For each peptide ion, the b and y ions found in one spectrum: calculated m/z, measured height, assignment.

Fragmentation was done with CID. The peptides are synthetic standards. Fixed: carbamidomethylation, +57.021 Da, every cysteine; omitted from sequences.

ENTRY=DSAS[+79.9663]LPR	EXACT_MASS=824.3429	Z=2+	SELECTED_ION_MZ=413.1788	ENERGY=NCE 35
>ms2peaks
x=175.119 y=92 (y1)
x=272.172 y=26 (y2)
x=274.103 y=8 (b3)
x=276.631 y=2 (y4++)
x=312.149 y=5 (y5++)
x=355.665 y=49 (y6++)
x=385.256 y=31 (y3)
x=441.102 y=3 (b4)
x=552.254 y=52 (y4)
x=554.186 y=5 (b5)
x=623.291 y=40 (y5)
x=651.239 y=100 (b6)

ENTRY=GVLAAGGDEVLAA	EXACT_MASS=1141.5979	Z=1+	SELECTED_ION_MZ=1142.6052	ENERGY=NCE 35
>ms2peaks
x=641.325 y=5 (b8)
x=731.357 y=2 (y8)
x=770.368 y=9 (b9)
x=802.394 y=2 (y9)
x=869.436 y=49 (b10)
x=873.431 y=3 (y10)
x=982.520 y=85 (b11)
x=986.515 y=4 (y11)
x=1053.557 y=100 (b12)

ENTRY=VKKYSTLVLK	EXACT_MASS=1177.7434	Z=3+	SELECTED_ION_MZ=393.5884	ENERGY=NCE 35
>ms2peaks
x=130.602 y=15 (y2++)
x=147.113 y=22 (y1)
x=228.171 y=10 (b2)
x=236.678 y=5 (y4++)
x=260.197 y=30 (y2)
x=287.202 y=2 (y5++)
x=303.684 y=5 (b5++)
x=354.208 y=8 (b6++)
x=356.266 y=5 (b3)
x=359.265 y=55 (y3)
x=410.750 y=15 (b7++)
x=412.250 y=5 (y7++)
x=460.284 y=22 (b8++)
x=472.349 y=43 (y4)
x=476.297 y=55 (y8++)
x=516.826 y=32 (b9++)
x=519.329 y=5 (b4)
x=540.345 y=100 (y9++)
x=573.397 y=18 (y5)
x=606.361 y=5 (b5)
x=660.429 y=8 (y6)
x=707.409 y=2 (b6)
x=820.493 y=10 (b7)
x=823.492 y=12 (y7)
x=919.561 y=5 (b8)
x=951.587 y=5 (y8)

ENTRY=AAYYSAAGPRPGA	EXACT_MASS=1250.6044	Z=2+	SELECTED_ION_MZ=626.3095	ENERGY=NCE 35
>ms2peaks
x=244.129 y=29 (y3)
x=306.145 y=7 (b3)
x=400.230 y=3 (y4)
x=469.208 y=11 (b4)
x=473.741 y=3 (y10++)
x=497.283 y=64 (y5)
x=504.749 y=3 (b10++)
x=553.275 y=2 (b11++)
x=554.305 y=100 (y6)
x=555.272 y=74 (y11++)
x=556.240 y=26 (b5)
x=581.786 y=8 (b12++)
x=590.791 y=6 (y12++)
x=696.379 y=18 (y8)
x=698.314 y=52 (b7)
x=755.336 y=37 (b8)
x=783.411 y=28 (y9)
x=852.389 y=1 (b9)
x=946.474 y=11 (y10)
x=1008.490 y=72 (b10)

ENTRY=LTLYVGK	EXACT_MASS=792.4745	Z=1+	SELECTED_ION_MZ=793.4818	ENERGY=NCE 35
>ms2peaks
x=303.203 y=91 (y3)
x=328.223 y=19 (b3)
x=466.266 y=100 (y4)
x=491.286 y=85 (b4)
x=579.350 y=84 (y5)
x=590.355 y=64 (b5)
x=647.376 y=18 (b6)
x=680.398 y=26 (y6)

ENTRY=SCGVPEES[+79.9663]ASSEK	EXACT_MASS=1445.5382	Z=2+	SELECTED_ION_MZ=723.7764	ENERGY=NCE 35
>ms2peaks
x=248.070 y=7 (b2)
x=276.155 y=2 (y2)
x=305.091 y=16 (b3)
x=363.187 y=1 (y3)
x=404.160 y=34 (b4)
x=450.219 y=2 (y4)
x=501.213 y=2 (b5)
x=521.257 y=1 (y5)
x=522.200 y=3 (y9++)
x=630.255 y=2 (b6)
x=680.260 y=4 (y12++)
x=688.255 y=6 (y6)
x=759.298 y=2 (b7)
x=817.298 y=2 (y7)
x=926.296 y=2 (b8)
x=946.340 y=3 (y8)
x=1043.393 y=100 (y9)
x=1142.461 y=1 (y10)
x=1199.483 y=7 (y11)
x=1300.440 y=1 (b12)

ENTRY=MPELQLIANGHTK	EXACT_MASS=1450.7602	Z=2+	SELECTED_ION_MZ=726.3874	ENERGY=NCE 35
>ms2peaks
x=229.101 y=4 (b2)
x=248.160 y=7 (y2)
x=358.143 y=32 (b3)
x=385.219 y=6 (y3)
x=427.248 y=1 (y8++)
x=442.241 y=15 (y4)
x=471.227 y=17 (b4)
x=547.819 y=4 (y10++)
x=556.284 y=40 (y5)
x=599.286 y=36 (b5)
x=602.811 y=5 (b11++)
x=612.341 y=18 (y11++)
x=627.321 y=100 (y6)
x=653.335 y=18 (b12++)
x=660.867 y=81 (y12++)
x=712.370 y=48 (b6)
x=740.405 y=79 (y7)
x=825.454 y=36 (b7)
x=853.489 y=84 (y8)
x=896.491 y=23 (b8)
x=981.548 y=72 (y9)
x=1010.534 y=10 (b9)
x=1067.555 y=5 (b10)
x=1094.632 y=34 (y10)
x=1204.614 y=21 (b11)
x=1223.674 y=17 (y11)
x=1305.662 y=14 (b12)
x=1320.727 y=6 (y12)

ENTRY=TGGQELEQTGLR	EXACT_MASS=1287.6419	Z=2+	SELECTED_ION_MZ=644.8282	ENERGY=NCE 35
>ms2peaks
x=216.098 y=2 (b3)
x=288.203 y=6 (y2)
x=344.156 y=16 (b4)
x=345.224 y=32 (y3)
x=446.272 y=44 (y4)
x=473.199 y=19 (b5)
x=537.283 y=4 (y9++)
x=565.794 y=19 (y10++)
x=574.331 y=55 (y5)
x=586.283 y=25 (b6)
x=594.304 y=5 (y11++)
x=703.373 y=100 (y6)
x=715.326 y=16 (b7)
x=816.457 y=73 (y7)
x=843.384 y=12 (b8)
x=944.432 y=10 (b9)
x=945.500 y=55 (y8)
x=1001.453 y=2 (b10)
x=1073.559 y=1 (y9)
x=1114.537 y=8 (b11)
x=1130.580 y=3 (y10)

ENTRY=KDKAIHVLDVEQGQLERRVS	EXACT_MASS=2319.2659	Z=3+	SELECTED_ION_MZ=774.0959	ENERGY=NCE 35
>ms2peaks
x=244.129 y=4 (b2)
x=259.164 y=4 (y4++)
x=372.224 y=4 (b3)
x=443.261 y=3 (b4)
x=444.257 y=2 (y7++)
x=453.282 y=1 (b8++)
x=472.767 y=2 (y8++)
x=510.795 y=1 (b9++)
x=517.320 y=8 (y4)
x=536.797 y=11 (y9++)
x=556.345 y=10 (b5)
x=560.330 y=1 (b10++)
x=601.318 y=2 (y10++)
x=646.363 y=3 (y5)
x=650.852 y=83 (y11++)
x=688.880 y=5 (b12++)
x=693.404 y=73 (b6)
x=708.365 y=9 (y12++)
x=717.391 y=5 (b13++)
x=759.447 y=3 (y6)
x=764.908 y=43 (y13++)
x=781.420 y=1 (b14++)
x=792.473 y=7 (b7)
x=814.442 y=32 (y14++)
x=882.971 y=100 (y15++)
x=887.506 y=2 (y7)
x=902.484 y=6 (b16++)
x=905.557 y=3 (b8)
x=939.513 y=60 (y16++)
x=975.032 y=63 (y17++)
x=980.534 y=2 (b17++)
x=1020.584 y=16 (b9)
x=1039.079 y=42 (y18++)
x=1072.586 y=2 (y9)
x=1096.593 y=37 (y19++)
x=1119.652 y=2 (b10)
x=1248.695 y=4 (b11)
x=1300.697 y=4 (y11)
x=1803.960 y=2 (b16)